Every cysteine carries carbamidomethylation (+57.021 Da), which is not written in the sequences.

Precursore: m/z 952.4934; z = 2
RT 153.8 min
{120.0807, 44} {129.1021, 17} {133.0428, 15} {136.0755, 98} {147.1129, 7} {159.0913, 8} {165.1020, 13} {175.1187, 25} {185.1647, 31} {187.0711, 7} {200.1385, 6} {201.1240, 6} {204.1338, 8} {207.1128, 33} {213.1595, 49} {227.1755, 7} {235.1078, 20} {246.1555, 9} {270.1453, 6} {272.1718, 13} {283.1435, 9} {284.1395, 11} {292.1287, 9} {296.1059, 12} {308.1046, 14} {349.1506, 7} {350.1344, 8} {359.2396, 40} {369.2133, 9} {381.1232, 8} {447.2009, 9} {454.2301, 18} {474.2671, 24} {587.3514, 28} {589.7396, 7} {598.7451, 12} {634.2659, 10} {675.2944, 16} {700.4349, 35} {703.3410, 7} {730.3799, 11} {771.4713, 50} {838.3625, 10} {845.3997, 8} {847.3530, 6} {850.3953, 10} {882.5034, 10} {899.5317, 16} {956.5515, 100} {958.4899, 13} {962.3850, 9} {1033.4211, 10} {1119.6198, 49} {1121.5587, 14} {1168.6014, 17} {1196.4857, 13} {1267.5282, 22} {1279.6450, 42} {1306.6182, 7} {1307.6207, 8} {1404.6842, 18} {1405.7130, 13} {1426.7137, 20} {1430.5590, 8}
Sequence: VLLSSPWYLDYISYGK
Reliability: 0.99
PTMs: none
Formula: C93H134N18O25
Error: -2.4 ppm
Bond coverage: 10 of 15
Protein match: Beta-hexosaminidase (DPMN_038219, A0A9D4MGN2)
Position in protein: 443-458
Neutral mass: 1902.972 Da
Residues the ladder does not order: V1-L2, L3-S5, Y11-I12, S13-Y14
Interpreted peaks: 136.0755 is immonium Y, 213.1595 is b2, 185.1647 is a2, 454.2301 is y4, 1404.6842 is y11, 129.1021 is y1-H2O, 1121.5587 is y9, 958.4899 is y8, 730.3799 is y6, 447.2009 is internal PWY, 845.3997 is y7, 204.1338 is y2, 159.0913 is immonium W, 1307.6207 is y10, 147.1129 is y1
Probable second peptide in the scan: AYGETAKECADAYFCYGQALLDLAR [z=3] - 175.1187 is y1, 235.1078 is b2, 246.1555 is y2, 292.1287 is b3, 359.2396 is y3, 474.2671 is y4, 587.3514 is y5, 700.4349 is y6, 771.4713 is y7, 850.3953 is b8, 899.5317 is y8, 956.5515 is y9, 1119.6198 is y10, 1196.4857 is b11, 1267.5282 is b12, 1279.6450 is y11, 1426.7137 is y12

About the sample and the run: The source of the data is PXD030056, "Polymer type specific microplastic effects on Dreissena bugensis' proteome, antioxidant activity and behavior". Source organism: Dreissena rostriformis bugensis. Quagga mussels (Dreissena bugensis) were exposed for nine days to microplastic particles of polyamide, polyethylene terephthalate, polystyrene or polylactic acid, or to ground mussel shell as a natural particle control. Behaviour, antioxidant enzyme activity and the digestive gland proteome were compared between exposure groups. Experimental condition: material: digestive gland. The enzyme used for digestion was trypsin. Recorded on Q Exactive HF-X.